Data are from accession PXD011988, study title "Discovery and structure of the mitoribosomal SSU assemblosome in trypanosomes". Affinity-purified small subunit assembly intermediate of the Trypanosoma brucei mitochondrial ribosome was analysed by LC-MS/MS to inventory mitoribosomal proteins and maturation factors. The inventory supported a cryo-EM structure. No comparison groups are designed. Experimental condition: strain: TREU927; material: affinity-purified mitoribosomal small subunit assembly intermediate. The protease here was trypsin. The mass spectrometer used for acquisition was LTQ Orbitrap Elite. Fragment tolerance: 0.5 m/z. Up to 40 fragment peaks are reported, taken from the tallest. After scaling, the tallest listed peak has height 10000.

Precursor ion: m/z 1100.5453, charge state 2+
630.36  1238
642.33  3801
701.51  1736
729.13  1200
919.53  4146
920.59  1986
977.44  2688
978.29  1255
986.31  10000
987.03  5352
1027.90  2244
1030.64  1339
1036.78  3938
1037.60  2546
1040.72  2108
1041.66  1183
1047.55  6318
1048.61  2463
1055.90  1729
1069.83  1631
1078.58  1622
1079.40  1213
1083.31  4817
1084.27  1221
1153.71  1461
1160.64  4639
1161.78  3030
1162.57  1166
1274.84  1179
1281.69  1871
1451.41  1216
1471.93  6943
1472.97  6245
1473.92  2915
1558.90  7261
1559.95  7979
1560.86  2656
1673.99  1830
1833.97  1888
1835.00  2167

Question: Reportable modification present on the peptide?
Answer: Yes, the peptide carries carbamidomethylation on C4.

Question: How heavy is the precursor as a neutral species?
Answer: M = (m/z − 1.00728) × 2 = 2199.076 Da.

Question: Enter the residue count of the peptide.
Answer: The peptide has 19 residues.

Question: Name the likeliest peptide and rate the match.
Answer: KTHC(cam)DSPTLLQSMANEIVR (very high)

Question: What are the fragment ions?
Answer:
y5	630.36
y6	701.51
y8	919.53
y9	1047.55
y10	1160.64
y13	1471.93
y14	1558.90
y15	1673.99
y16	1833.97
y17²⁺	986.31
y18²⁺	1036.78
b5	642.33
b10	1153.71
b11	1281.69
y9-NH3	1030.64
y8 13C	920.59
y9 13C	1048.61
y10 13C	1161.78
y13 13C	1472.97
y14 13C	1559.95
y16 13C	1835.00

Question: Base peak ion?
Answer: The identity of the m/z 986.31 peak is y17²⁺: the last 17 residues (HCDSPTLLQSMANEIVR), charge 2+.

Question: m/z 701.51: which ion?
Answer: Peak at m/z 701.51, assigned y6: the last 6 residues (ANEIVR), charge 1+.